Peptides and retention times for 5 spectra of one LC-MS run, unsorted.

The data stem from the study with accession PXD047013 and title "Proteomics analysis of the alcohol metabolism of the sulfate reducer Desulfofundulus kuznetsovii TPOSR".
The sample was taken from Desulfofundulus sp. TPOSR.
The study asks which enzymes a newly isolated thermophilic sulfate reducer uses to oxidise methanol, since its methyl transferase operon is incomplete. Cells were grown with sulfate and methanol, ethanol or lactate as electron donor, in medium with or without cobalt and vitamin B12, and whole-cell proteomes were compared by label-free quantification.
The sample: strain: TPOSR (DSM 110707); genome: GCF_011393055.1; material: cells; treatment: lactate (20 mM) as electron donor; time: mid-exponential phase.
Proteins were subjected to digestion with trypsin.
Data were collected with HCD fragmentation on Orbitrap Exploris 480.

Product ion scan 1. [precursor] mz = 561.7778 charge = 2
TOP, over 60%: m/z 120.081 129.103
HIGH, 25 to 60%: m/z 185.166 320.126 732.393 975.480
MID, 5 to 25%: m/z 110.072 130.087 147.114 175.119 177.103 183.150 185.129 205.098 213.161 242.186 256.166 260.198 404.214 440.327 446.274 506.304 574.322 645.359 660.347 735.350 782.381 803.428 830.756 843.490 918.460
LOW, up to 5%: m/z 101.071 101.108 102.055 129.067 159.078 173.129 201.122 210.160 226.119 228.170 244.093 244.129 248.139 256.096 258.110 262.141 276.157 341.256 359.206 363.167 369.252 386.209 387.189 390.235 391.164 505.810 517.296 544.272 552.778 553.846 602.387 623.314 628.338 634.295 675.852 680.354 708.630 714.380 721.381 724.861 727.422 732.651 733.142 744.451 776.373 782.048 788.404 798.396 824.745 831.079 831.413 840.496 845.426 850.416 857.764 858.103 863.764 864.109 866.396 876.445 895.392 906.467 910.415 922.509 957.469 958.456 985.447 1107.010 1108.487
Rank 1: FGDASAGLQQ(+0.98)K
Confidence: near certain
Alternatives: none in contention
Fragment annotation: 101.07 immonium Q, 101.11 immonium K, 120.08 immonium F, 129.07 internal-AG, 129.10 y1-H2O, 130.09 y1-NH3, 147.11 y1, 159.08 internal-AS, 177.10 a2, 205.10 b2, 244.09 internal-GDA, 258.11 internal-QQ(+0.98), 276.16 y2, 320.13 b3, 363.17 a4, 386.21 y3-H2O, 387.19 y3-NH3, 391.16 b4, 404.21 y3, 517.30 y4, 552.78 prec-H2O++, 574.32 y5, 628.34 y6-NH3, 645.36 y6, 714.38 y7-H2O, 732.39 y7, 803.43 y8, 918.46 y9, 957.47 y10-H2O, 958.46 y10-NH3, 975.48 y10
tR = 15.2 min

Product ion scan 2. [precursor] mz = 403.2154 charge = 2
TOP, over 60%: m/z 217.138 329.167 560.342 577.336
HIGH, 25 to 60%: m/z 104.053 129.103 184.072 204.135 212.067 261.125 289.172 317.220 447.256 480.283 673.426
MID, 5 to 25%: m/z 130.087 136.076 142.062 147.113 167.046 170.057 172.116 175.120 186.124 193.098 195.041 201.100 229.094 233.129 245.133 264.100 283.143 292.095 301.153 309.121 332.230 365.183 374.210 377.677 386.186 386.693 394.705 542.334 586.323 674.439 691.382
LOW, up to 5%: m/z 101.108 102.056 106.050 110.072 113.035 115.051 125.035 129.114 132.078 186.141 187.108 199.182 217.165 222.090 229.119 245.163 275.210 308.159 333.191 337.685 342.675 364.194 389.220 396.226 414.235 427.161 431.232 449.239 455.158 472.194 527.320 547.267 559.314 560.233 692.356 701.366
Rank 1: NNPYLGK
Confidence: near certain
Alternatives: none in contention
Fragment annotation: 101.11 immonium K, 129.10 y1-H2O, 130.09 y1-NH3, 136.08 immonium Y, 147.11 y1, 186.12 y2-H2O, 187.11 y2-NH3, 201.10 a2, 204.14 y2, 212.07 b2-NH3, 229.09 b2, 289.17 y5++, 309.12 b3-NH3, 317.22 y3, 374.21 internal-PYL, 394.71 prec-NH3++, 431.23 internal-PYLG, 480.28 y4, 577.34 y5, 691.38 y6
tR = 12.5 min

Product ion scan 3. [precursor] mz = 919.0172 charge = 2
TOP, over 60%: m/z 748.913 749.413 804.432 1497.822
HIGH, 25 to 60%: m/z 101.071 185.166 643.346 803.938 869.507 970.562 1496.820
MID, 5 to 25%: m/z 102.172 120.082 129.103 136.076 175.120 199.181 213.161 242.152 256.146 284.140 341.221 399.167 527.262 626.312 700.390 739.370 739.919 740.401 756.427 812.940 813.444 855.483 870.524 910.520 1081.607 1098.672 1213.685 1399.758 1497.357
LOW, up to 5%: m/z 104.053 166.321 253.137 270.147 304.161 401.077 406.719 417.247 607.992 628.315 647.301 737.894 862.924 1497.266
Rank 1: VIQPWDKTILPEIER
Confidence: near certain
Alternatives: none in contention
Fragment annotation: 101.07 immonium Q, 175.12 y1, 185.17 a2, 213.16 b2, 242.15 internal-IQ, 256.15 internal-PW-CO, 284.14 internal-PW, 304.16 y2, 341.22 b3, 399.17 internal-PWD, 417.25 y3, 527.26 internal-PWDK, 626.31 y5-NH3, 628.32 internal-PWDKT, 643.35 y5, 700.39 y11++, 739.37 b6, 740.40 y12-NH3++, 748.91 y12++, 749.41 y12++ iso1, 756.43 y6, 803.94 y13-H2O++, 804.43 y13-NH3++, 812.94 y13++, 813.44 y13++ iso1, 869.51 y7, 970.56 y8, 1081.61 b9, 1098.67 y9, 1213.69 y10, 1399.76 y11, 1496.82 y12, 1497.82 y12 iso1
tR = 40.9 min

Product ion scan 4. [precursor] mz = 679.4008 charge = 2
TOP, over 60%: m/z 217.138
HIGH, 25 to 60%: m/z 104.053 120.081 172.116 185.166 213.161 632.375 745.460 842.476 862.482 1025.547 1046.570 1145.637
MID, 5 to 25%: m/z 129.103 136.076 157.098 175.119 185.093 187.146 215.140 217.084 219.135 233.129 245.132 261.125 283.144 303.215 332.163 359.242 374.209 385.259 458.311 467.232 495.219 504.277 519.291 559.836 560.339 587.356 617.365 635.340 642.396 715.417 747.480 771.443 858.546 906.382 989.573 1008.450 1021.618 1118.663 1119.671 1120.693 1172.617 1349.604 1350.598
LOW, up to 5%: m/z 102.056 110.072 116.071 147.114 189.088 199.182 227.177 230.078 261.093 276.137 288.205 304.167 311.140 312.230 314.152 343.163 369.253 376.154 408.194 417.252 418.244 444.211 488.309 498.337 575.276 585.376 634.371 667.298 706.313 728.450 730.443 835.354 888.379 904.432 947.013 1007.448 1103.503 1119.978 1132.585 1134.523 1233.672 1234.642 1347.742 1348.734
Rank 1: LVVGFAEGSLPLR
Confidence: near certain
Alternatives: none in contention
Fragment annotation: 102.06 immonium E, 120.08 immonium F, 175.12 y1, 185.17 a2, 213.16 b2, 276.14 internal-GFA, 288.21 y2, 304.17 internal-VGF, 312.23 b3, 369.25 b4, 385.26 y3, 498.34 y4, 585.38 y5, 587.36 b6, 642.40 y6, 771.44 y7, 842.48 y8, 1046.57 y10, 1145.64 y11
tR = 35.2 min

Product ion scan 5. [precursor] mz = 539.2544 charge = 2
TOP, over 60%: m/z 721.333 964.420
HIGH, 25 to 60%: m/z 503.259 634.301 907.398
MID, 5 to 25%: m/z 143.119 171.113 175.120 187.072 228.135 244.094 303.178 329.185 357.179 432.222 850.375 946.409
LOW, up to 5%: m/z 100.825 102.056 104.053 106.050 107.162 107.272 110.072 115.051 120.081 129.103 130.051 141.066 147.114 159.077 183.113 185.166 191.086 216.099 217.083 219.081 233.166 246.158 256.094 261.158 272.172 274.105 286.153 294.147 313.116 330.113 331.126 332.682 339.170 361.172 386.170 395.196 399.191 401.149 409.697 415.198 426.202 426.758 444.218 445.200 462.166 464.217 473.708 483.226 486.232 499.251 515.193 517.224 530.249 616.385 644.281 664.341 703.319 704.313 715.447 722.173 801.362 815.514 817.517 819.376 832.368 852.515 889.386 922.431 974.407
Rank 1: LGGESMAEGAR
Confidence: near certain
Alternatives: none in contention
Fragment annotation: 102.06 immonium E, 104.05 immonium M, 115.05 internal-GG, 143.12 a2, 159.08 internal-GE-CO, 171.11 b2, 175.12 y1, 187.07 internal-GE, 191.09 internal-SM-CO, 217.08 internal-ES, 219.08 internal-SM, 228.14 b3, 244.09 internal-GGE, 246.16 y2, 256.09 internal-GES-H2O, 274.11 internal-GES, 286.15 y3-NH3, 303.18 y3, 329.19 a4, 331.13 internal-GGES, 339.17 b4-H2O, 357.18 b4, 361.17 y7++, 415.20 y4-NH3, 426.20 b5-H2O, 432.22 y4, 445.20 y9-H2O++, 473.71 y10-H2O++, 486.23 y5-NH3, 503.26 y5, 530.25 prec-H2O++, 634.30 y6, 703.32 y7-H2O, 704.31 y7-NH3, 721.33 y7, 832.37 y8-H2O, 850.38 y8, 889.39 y9-H2O, 907.40 y9, 946.41 y10-H2O, 964.42 y10
tR = 12.9 min